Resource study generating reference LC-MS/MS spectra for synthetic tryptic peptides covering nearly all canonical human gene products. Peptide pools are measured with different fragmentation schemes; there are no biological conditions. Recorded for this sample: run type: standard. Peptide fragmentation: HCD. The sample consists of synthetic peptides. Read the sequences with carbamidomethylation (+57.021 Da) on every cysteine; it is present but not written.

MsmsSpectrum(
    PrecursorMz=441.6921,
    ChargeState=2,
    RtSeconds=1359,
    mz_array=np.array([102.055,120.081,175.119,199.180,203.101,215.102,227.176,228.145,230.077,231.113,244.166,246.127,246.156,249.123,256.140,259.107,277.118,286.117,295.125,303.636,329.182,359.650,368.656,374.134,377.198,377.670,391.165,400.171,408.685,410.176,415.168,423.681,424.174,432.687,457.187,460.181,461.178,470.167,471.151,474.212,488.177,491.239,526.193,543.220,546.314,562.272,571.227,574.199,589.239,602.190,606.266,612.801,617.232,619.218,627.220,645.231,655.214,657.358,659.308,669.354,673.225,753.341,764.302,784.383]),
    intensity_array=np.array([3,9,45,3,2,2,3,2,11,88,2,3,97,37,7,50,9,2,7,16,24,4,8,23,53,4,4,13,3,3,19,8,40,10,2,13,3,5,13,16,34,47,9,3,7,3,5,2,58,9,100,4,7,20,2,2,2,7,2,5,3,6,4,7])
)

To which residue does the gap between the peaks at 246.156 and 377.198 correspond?
It works out to 131.042, which fits methionine (M) (residue mass 131.040).

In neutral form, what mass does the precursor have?
Applying (m/z − 1.00728) × 2 yields 881.370 Da.

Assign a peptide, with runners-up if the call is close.
EFDNMAR
Estimated confidence: high

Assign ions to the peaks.
- a1, 102.055
- imm. F, 120.081
- y1, 175.119
- y2-18, 228.145
- int(DN), 230.077
- y2, 246.156
- a2, 249.123
- b2-18, 259.107
- b2, 277.118
- y5-17^2+, 295.125
- y5^2+, 303.636
- y6-17^2+, 368.656
- b3-18, 374.134
- y3, 377.198
- prec-18^2+, 432.687
- y4-17, 474.212
- b4-18, 488.177
- y4, 491.239
- y5-17, 589.239
- y5, 606.266
- b5-18, 619.218
- y6, 753.341

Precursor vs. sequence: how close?
Calculated m/z: 441.6924; error: -0.6 ppm.